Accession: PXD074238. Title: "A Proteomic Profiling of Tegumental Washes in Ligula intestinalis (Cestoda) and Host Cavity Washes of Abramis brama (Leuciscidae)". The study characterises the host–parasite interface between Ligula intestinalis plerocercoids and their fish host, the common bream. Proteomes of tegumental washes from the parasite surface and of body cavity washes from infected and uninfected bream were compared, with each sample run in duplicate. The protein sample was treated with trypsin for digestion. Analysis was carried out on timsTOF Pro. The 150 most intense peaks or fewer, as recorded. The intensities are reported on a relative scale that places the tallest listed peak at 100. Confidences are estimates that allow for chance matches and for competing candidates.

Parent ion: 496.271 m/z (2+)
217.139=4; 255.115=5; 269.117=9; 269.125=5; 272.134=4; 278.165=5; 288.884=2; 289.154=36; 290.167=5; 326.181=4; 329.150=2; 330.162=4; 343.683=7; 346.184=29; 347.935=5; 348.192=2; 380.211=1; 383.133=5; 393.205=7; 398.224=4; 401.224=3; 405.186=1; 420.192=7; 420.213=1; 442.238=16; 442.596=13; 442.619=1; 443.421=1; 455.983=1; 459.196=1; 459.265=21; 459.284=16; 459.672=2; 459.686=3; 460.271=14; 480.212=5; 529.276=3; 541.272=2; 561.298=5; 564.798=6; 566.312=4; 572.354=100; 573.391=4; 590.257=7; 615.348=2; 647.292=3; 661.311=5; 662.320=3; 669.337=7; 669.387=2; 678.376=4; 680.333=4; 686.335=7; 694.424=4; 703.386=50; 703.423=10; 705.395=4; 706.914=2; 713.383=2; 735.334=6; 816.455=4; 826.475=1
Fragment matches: 346.184 y3 +GNR | 459.265 y4 +L | 572.354 y5 +L | 289.154 b2 +[Formyl]-FI | 420.192 b3 +M | 703.386 b6 +LLG | 272.134 y2-17 | 442.238 y4-17 | 278.165 y5-17^2+ | 343.683 y6-17^2+
Match: [Formyl]-FIMLLGNR
How sure: good
Other candidates: -
PTMs: formylation on the N-terminus | Calculated monoisotopic mass: 990.5321 Da | Matched intensity: 55% | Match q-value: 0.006 | Precursor neutral mass: 990.527 Da | Order taken from the database: F1-I2, N7-R8